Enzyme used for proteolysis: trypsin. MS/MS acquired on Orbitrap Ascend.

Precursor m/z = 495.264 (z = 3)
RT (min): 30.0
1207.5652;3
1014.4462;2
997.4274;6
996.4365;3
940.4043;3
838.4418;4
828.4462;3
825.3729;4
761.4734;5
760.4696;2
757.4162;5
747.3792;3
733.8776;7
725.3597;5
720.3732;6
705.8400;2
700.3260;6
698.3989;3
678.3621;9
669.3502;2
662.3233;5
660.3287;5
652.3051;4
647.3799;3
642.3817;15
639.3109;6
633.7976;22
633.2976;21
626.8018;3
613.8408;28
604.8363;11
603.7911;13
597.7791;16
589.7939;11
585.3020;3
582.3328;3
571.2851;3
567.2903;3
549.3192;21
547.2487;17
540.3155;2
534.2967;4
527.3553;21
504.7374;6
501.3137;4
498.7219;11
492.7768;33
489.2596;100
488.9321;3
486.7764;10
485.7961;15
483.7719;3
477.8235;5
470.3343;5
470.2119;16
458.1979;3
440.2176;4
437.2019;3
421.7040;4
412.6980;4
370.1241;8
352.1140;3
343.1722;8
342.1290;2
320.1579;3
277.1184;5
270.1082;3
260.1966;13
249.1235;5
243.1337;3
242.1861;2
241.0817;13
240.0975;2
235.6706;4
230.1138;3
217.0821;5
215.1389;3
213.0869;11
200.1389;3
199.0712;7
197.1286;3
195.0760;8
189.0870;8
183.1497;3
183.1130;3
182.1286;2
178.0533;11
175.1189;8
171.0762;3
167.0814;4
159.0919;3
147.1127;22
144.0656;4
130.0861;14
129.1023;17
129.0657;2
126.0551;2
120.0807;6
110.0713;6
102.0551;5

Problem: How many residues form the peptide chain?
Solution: The peptide is 13 residues long.

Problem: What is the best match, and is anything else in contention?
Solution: QEEIRADN(+0.98)GPIIK (near certain)

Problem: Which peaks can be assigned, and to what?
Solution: 102.0551 -> Imm-E, 129.1023 -> y1-H2O, 130.0861 -> y1-NH3, 147.1127 -> y1, 215.1389 -> internal EI-CO, 230.1138 -> a2, 235.6706 -> y4²⁺, 240.0975 -> b2-H2O, 241.0817 -> b2-NH3, 242.1861 -> y2-H2O, 243.1337 -> internal EI, 260.1966 -> y2, 270.1082 -> internal N(+0.98)GP, 320.1579 -> b5-NH3²⁺, 343.1722 -> internal RAD, 370.1241 -> b3-NH3, 412.6980 -> b7-H2O²⁺, 421.7040 -> b7²⁺, 458.1979 -> internal RADN(+0.98), 470.2119 -> b8-H2O²⁺, 470.3343 -> y4, 483.7719 -> y9-H2O²⁺, 489.2596 -> p-H2O³⁺, 492.7768 -> y9²⁺, 498.7219 -> b9-H2O²⁺, 527.3553 -> y5, 540.3155 -> y10-H2O²⁺, 547.2487 -> b10-H2O²⁺, 549.3192 -> y10²⁺, 603.7911 -> b11-H2O²⁺, 604.8363 -> y11-H2O²⁺, 613.8408 -> y11²⁺, 639.3109 -> b5-NH3, 642.3817 -> y6, 660.3287 -> b12-H2O²⁺, 678.3621 -> y12²⁺, 757.4162 -> y7, 825.3729 -> b7-NH3, 828.4462 -> y8, 940.4043 -> b8-NH3, 996.4365 -> b9-H2O, 997.4274 -> b9-NH3, 1014.4462 -> b9, 1207.5652 -> b11-NH3

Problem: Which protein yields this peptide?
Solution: Chromosome condensation protein dpy-27 (dpy-27, P48996), residues 811 to 823.

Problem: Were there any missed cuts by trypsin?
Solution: Missed sites: 1, after R5.

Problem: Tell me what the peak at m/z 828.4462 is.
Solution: m/z 828.4462 corresponds to y8, i.e. the last 8 residues (ADNGPIIK), charge 1+.

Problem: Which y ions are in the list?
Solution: y1, y2, y4, y5, y6, y7, y8, y9, y10, y11 and y12.